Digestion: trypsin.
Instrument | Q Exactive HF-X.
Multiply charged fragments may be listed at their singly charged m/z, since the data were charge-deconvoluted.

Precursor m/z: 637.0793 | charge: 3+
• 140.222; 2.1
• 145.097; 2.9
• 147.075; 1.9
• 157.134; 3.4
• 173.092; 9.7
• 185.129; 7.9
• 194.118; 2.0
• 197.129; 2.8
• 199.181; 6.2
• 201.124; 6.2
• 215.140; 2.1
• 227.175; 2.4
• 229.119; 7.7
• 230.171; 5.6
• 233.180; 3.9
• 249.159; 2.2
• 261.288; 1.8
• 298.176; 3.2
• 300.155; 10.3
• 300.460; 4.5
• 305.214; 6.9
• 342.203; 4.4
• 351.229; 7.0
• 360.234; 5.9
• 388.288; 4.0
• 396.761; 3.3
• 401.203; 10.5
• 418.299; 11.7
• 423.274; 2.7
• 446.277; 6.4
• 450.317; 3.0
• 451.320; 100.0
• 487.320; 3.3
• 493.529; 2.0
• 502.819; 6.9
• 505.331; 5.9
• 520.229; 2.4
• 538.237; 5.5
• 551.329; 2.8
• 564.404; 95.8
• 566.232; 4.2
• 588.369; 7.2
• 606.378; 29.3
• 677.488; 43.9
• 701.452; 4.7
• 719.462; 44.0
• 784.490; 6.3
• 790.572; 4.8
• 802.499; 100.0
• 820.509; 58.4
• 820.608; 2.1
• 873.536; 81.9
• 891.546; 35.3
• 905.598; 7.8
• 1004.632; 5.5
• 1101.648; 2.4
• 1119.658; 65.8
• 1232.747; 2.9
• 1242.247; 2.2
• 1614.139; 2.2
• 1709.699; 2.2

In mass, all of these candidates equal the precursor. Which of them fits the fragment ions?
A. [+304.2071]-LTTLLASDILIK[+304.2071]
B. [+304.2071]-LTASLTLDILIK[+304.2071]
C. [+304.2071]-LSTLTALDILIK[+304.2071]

Choose C, [+304.2071]-LSTLTALDILIK[+304.2071]. Ion types: b and y; matched: 9 for A, 10 for B and 14 for C.

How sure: 99%
Interpreted peaks:
mz,ion
451.320,y1
564.404,y2
677.488,y3
790.572,y4
905.598,y5
418.299,b1
505.331,b2
606.378,b3
719.462,b4
820.509,b5
891.546,b6
1004.632,b7
1119.658,b8
1232.747,b9
487.320,b2-H2O
588.369,b3-H2O
701.452,b4-H2O
802.499,b5-H2O
873.536,b6-H2O
1101.648,b8-H2O
145.097,int TA-CO
157.134,int AL-CO
173.092,int TA
185.129,int AL
197.129,int TL-H2O
199.181,int IL-CO
201.124,int LD-CO
215.140,int TL
227.175,int IL
229.119,int LD
300.155,int ALD
342.203,int LDI
401.203,int TALD
305.214,intact tag